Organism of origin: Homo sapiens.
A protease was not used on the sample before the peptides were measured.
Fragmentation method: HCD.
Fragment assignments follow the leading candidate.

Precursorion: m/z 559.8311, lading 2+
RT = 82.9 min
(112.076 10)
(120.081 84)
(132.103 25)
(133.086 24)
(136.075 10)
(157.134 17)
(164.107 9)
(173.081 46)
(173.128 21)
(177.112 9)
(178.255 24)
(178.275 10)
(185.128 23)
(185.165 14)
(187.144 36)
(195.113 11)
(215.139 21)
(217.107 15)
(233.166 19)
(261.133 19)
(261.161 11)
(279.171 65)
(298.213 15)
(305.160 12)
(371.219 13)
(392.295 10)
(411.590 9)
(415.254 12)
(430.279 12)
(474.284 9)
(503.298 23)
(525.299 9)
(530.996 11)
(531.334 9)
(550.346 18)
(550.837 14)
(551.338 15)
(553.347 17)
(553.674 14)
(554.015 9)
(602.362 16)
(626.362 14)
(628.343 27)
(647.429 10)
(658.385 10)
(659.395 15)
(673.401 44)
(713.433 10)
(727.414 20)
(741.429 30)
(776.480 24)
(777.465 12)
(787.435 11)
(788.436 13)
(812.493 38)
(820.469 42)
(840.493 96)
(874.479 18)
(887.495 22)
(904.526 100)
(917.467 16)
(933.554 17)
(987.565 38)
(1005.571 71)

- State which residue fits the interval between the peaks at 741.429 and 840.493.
  The distance between the peaks is 99.064, which fits the residue mass of valine (V), 99.068.

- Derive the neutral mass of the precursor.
  The expression (m/z − 1.00728) × 2 evaluates to 1117.648 Da.

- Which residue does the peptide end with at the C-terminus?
  The residue is leucine or isoleucine (L/I).

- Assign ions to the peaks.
  y1 = 132.10 | y2 = 279.17 | y5 = 647.43 | y6 = 776.48 | y7 = 904.53 | y8 = 1005.57 | y8^2 = 503.30 | b2 = 215.14 | b5 = 628.34 | b6 = 741.43 | b6^2 = 371.22 | b7 = 840.49 | b8 = 987.57 | y2-H2O = 261.16 | y7-NH3 = 887.50 | a2 = 187.14 | a6 = 713.43 | imm(F) = 120.08

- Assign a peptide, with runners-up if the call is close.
  ITQERIVFL (0.99)

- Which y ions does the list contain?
  y1, y2, y5, y6, y7 and y8.

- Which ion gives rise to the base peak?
  The ion y7 accounts for m/z 904.526: the last 7 residues (QERIVFL), charge 1+.

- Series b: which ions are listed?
  b2, b5, b6, b7 and b8.

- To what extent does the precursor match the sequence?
  The expected m/z is 559.8320, making the error -1.7 ppm.